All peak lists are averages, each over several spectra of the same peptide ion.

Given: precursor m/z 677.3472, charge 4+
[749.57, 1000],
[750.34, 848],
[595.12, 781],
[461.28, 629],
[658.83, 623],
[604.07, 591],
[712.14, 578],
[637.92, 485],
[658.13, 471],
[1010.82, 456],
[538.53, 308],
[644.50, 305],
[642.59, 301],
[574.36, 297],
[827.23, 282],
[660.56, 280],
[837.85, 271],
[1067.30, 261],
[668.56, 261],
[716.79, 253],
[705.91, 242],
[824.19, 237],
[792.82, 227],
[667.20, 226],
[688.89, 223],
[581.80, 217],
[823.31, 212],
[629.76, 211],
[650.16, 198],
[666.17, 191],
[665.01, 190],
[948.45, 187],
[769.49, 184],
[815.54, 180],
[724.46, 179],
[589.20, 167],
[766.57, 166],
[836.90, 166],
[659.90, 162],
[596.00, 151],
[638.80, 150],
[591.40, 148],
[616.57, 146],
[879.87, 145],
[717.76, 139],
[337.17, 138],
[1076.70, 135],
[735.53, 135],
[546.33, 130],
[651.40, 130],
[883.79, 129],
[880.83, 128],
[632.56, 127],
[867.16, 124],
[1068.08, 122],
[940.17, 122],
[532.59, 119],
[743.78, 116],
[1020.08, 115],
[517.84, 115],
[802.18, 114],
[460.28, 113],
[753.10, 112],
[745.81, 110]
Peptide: (+304.21)-DTLGQEINVTC(+57.02)EVQQLLGNN(+0.98)R, 65%; or (+304.21)-DTLGQEINVTC(+57.02)EVQQLLGN(+0.98)NR, 20%
Localization is not certain.
Protein match: ATP synthase subunit beta, chloroplastic (atpB, P19366); Protein positions: 53-73
Peak annotations (top candidate): 461.28 y4 | 574.36 y5 | 815.54 y7 | 716.79 y12^2+ | 766.57 y13^2+ | 823.31 y14^2+ | 879.87 y15^2+ | 948.45 b6 | 1010.82 b15^2+ | 1067.30 b16^2+

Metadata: The sample comes from Arabidopsis thaliana. Peptides were fragmented with CID. Expect fragment mass errors of up to 0.5 m/z.